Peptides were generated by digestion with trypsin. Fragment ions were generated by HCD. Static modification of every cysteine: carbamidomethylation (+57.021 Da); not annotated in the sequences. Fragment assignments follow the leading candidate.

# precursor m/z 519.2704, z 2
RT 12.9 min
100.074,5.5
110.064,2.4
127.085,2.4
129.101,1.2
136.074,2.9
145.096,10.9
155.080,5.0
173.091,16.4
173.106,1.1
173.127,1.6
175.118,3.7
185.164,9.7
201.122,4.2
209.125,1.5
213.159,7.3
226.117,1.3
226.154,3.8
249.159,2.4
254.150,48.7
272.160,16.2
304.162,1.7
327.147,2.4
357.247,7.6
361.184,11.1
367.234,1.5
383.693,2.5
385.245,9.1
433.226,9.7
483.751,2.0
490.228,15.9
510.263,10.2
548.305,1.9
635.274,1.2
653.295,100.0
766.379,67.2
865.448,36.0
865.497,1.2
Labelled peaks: y1 = 175.118, y2 = 304.162, y3 = 361.184, y4 = 490.228, y5 = 653.295, y5++ = 327.147, y6 = 766.379, y6++ = 383.693, y7 = 865.448, y7++ = 433.226, y8++ = 483.751, b2 = 173.091, b3 = 272.160, b4 = 385.245, b5 = 548.305, y5-H2O = 635.274, b2-H2O = 155.080, b3-H2O = 254.150, b4-H2O = 367.234, a2 = 145.096, precursor-H2O++ = 510.263, int(TV-CO) = 173.127, int(VI-CO) = 185.164, int(TV) = 201.122, int(VI) = 213.159, immonium Y = 136.074
Match: ATVIYEGER [firm, 99%]
Mods: none
Calculated mass: 1036.5189 Da
Matched intensity: 93%
Cleavages seen: 8 of 8
Order taken from the database: none